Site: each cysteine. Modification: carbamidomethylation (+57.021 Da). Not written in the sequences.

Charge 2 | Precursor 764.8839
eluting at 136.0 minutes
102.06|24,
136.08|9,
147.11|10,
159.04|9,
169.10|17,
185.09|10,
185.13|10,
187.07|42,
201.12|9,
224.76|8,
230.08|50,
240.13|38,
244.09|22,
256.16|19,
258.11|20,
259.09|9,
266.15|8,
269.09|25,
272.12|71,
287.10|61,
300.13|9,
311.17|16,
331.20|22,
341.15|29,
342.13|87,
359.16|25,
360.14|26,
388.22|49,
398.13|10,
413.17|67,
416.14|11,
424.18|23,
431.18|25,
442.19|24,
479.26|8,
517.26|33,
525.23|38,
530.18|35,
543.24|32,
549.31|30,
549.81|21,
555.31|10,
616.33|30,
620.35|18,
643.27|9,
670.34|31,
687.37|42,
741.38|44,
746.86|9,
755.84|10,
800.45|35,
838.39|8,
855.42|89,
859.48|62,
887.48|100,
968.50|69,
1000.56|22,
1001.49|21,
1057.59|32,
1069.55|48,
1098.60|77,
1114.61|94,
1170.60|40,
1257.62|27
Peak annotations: 147.11 [y1 +K]; 331.20 [y3 +PS]; 388.22 [y4 +G]; 517.26 [y5 +E]; 616.33 [y6 +V]; 687.37 [y7 +A]; 800.45 [y8 +L]; 887.48 [y9 +S]; 1000.56 [y10 +L]; 1057.59 [y11 +G]; 1114.61 [y12 +G]; 670.34 [y7-17]; 258.11 [a3]; 244.09 [int(GEG)]; 102.06 [imm. E]
Best candidate: (+42.01)-DAGEGGLSLAVEGPSK, fairly confident, 90%
Error: +7.6 ppm
Intensity explained: 28%
Bonds covered: 11 of 15
Protein: Filamin-C (FLNC, Q14315)
Residues: 1886-1901
Precursor neutral mass: 1527.753 Da

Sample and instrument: Sample source (organism): Homo sapiens. Sample details: material: cells; strain: 143B.TK- and its rho0 derivative (mixed); method: SILAC labelling, Q Exactive; silac mix: rho0 cells versus parental 143B.TK- cells. Enzyme used for proteolysis: trypsin. Fragmentation was done with HCD.